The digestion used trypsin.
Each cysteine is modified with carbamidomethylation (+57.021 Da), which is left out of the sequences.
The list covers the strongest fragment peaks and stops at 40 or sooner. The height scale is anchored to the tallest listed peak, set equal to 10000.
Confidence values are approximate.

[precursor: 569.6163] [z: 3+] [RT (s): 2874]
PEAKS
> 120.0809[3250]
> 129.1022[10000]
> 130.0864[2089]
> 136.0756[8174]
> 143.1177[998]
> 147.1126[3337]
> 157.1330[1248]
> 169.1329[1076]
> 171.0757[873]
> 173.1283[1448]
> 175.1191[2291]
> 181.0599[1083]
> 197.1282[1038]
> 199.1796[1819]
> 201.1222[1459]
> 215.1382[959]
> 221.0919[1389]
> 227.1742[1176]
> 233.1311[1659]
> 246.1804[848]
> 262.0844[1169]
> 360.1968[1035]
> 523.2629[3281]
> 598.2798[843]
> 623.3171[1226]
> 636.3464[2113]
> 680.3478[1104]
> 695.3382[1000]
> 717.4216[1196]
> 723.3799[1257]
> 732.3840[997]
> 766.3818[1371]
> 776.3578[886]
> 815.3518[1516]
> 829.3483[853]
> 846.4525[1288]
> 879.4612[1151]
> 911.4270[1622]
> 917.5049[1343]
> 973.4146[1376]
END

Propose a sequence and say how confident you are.
1) NM(+15.99)SIEAQAEEVDKVK (0.99)

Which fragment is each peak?
129.1022 → y1-H2O
147.1126 → y1
130.0864 → y1-NH3
917.5049 → y8
846.4525 → y7
723.3799 → y13²⁺
623.3171 → y11²⁺
717.4216 → y6
262.0844 → b2
246.1804 → y2
598.2798 → b6-CH4SO

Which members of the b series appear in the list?
b2.

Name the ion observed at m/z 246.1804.
Ion y2 is the peak at m/z 246.1804: the last 2 residues (VK), charge 1+.

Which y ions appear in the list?
y1, y2, y6, y7, y8, y11 and y13.